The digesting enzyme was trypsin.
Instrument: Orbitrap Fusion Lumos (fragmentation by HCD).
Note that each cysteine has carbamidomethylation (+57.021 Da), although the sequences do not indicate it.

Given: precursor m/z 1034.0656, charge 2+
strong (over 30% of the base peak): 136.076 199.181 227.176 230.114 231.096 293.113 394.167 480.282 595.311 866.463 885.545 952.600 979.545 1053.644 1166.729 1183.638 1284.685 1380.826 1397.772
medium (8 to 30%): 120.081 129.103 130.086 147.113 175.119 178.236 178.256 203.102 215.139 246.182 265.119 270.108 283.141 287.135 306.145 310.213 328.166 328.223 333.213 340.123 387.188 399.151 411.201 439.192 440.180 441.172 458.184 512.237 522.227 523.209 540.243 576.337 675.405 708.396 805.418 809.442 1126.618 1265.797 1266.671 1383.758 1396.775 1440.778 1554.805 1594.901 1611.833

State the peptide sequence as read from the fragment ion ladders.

Precursor (2+) at m/z 1034.0656: neutral mass 2066.117 Da.

Here is the y series, read from the C-terminus and starting from water plus a proton (19.018):
y1 147.113: +128.095 = K
y2 246.182: +99.069 = V
y3 333.213: +87.031 = S
y4 480.282: +147.069 = F
y5 595.311: +115.029 = D
y6 708.396: +113.085 = L/I
y7 809.442: +101.046 = T
y8 866.463: +57.021 = G
y9 979.545: +113.082 = L/I
y10 1126.618: +147.073 = F
y11 1183.638: +57.020 = G
y12 1284.685: +101.047 = T
y13 1383.758: +99.073 = V
y14 1440.778: +57.020 = G
y15 1554.805: +114.027 = N
y16 1611.833: +57.028 = G
Taking the last y ion from MH+ leaves 455.29 = a stretch that the mass alone does not identify

b ladder as read from the N-terminus, with a proton (1.007) as the base:
b2 227.176: +226.169 = perhaps L/I + L/I
b3 328.223: +101.047 = T

From b 328.223, y 1611.833 and the neutral mass: 128.08 = Q

Partial sequence: [226.169 Da]TQGNGVTGFLGTLDFSVK. I and L are not distinguished.

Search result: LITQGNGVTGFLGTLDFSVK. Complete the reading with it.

226.169 = LI (calculated 226.168)
Calculated mass 2066.105 Da; observed 2066.117 Da.

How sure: 0.99
Fragment matches: y1 = 147.11; y2 = 246.18; y3 = 333.21; y4 = 480.28; y5 = 595.31; y6 = 708.40; y7 = 809.44; y8 = 866.46; y9 = 979.55; y10 = 1126.62; y11 = 1183.64; y12 = 1284.69; y13 = 1383.76; y14 = 1440.78; y15 = 1554.81; y16 = 1611.83; b2 = 227.18; b3 = 328.22; y1-H2O = 129.10; y1-NH3 = 130.09; y12-H2O = 1266.67; b3-H2O = 310.21; a2 = 199.18; int. IT = 215.14; int. TQ = 230.11; int. TQG = 287.14; int. TGF = 306.15; int. GTLD = 387.19; imm. F = 120.08